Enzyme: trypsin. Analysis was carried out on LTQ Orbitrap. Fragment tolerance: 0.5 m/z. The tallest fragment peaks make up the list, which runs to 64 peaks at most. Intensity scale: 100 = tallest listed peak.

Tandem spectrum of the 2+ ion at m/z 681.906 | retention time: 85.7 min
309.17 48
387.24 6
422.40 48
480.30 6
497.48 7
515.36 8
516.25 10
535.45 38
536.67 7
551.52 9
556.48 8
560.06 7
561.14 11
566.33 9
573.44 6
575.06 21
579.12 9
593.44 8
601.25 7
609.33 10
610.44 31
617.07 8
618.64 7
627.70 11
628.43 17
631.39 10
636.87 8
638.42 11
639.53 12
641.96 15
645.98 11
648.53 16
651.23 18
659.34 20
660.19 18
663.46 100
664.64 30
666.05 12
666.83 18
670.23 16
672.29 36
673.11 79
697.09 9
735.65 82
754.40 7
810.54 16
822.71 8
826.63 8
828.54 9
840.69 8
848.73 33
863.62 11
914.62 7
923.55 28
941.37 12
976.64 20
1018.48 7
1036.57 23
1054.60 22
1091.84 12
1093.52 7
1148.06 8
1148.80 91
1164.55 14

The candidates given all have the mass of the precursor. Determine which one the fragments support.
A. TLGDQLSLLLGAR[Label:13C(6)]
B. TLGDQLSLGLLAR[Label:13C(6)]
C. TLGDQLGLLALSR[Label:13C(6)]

A; TLGDQLSLLLGAR[Label:13C(6)]. Counting the matched b and y ions gives 17 for A, 13 for B and 10 for C.

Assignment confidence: 99%
Fragment annotation:
ion	m/z
y(3)	309.17
b(4)	387.24
y(4)	422.40
b(5)-H2O	497.48
b(5)	515.36
y(5)	535.45
y(11)²⁺	575.06
b(6)-H2O	610.44
b(6)	628.43
y(12)²⁺ or y(6)-NH3	631.39
y(6)	648.53
p-H2O²⁺	673.11
y(7)	735.65
b(8)-H2O	810.54
b(8)	828.54
y(8)	848.73
b(9)-H2O	923.55
y(9)	976.64
b(10)-H2O	1036.57
b(10)	1054.60
y(10)	1091.84
b(11)-H2O	1093.52
y(11)	1148.80